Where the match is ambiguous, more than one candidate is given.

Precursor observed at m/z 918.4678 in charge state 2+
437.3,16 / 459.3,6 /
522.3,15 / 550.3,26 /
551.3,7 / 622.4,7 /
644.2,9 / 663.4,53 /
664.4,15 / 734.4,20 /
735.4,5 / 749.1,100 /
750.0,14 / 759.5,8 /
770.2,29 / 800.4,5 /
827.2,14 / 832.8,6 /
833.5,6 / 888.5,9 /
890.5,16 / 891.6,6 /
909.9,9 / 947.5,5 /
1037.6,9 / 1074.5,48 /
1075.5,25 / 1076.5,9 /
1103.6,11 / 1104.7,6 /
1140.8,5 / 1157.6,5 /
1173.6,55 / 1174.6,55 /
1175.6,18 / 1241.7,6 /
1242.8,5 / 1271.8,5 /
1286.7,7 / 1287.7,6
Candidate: (-17.03)-QLDPLIVGEEHYNVAR, secure
Modified residues: cyclisation to pyroglutamate on the N-terminus | Formula: C82H126N22O26 | Mass error: -0.2 ppm | Matched intensity: 64% | Bond coverage: 9 of 15 | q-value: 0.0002 | Neutral mass: 1834.921 Da
Interpreted peaks:
437.3,16 b4+ / 459.3,6 y4+ /
522.3,15 a5+ / 550.3,26 b5+ /
551.3,7 b5+ 13C / 622.4,7 y5+ /
644.2,9 y11++ / 663.4,53 b6+ /
664.4,15 b6+ 13C / 734.4,20 a7+ /
735.4,5 n/a / 749.1,100 y13++ /
750.0,14 n/a / 759.5,8 y6+ /
770.2,29 n/a / 800.4,5 n/a /
827.2,14 n/a / 832.8,6 n/a /
833.5,6 n/a / 888.5,9 y7+ /
890.5,16 n/a / 891.6,6 n/a /
909.9,9 n/a / 947.5,5 n/a /
1037.6,9 n/a / 1074.5,48 y9+ /
1075.5,25 y9+ 13C / 1076.5,9 n/a /
1103.6,11 n/a / 1104.7,6 n/a /
1140.8,5 n/a / 1157.6,5 n/a /
1173.6,55 y10+ / 1174.6,55 n/a /
1175.6,18 n/a / 1241.7,6 n/a /
1242.8,5 n/a / 1271.8,5 n/a /
1286.7,7 y11+ / 1287.7,6 y11+ 13C

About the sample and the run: The peptides result from digestion with trypsin. Fragment masses are of low resolution, good to about 0.5 m/z.